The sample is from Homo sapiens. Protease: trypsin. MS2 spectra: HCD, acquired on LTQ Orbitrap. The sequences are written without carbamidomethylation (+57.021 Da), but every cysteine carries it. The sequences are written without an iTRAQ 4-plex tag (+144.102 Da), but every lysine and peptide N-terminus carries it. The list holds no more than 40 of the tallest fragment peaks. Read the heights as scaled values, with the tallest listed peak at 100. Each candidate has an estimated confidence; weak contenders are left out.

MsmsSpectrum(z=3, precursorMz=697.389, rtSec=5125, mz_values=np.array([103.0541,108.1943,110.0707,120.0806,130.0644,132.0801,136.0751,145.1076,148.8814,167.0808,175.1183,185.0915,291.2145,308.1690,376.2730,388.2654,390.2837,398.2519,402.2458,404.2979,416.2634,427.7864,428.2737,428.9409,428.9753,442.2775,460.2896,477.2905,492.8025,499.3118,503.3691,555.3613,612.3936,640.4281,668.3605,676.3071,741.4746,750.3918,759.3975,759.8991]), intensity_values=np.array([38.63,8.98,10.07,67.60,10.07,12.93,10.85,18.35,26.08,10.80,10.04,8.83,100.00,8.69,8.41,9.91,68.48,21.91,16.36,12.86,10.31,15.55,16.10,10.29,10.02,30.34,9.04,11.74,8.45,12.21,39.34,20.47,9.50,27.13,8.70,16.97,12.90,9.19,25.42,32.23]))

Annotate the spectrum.
* 291.2145 = y1
* 390.2837 = y2
* 503.3691 = y3
* 640.4281 = y4
* 741.4746 = y5
* 427.7864 = y6^2
* 759.3975 = y12^2
* 460.2896 = b3
* 750.3918 = y12-H2O^2
* 442.2775 = b3-H2O
* 555.3613 = b4-H2O
* 167.0808 = PS-H2O internal
* 185.0915 = PS internal
* 110.0707 = immonium H
* 120.0806 = immonium F
* 759.8991 = y12^2 13C

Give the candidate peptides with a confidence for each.
LTTLPSDFCGLTHLVK
How sure: confident, 99%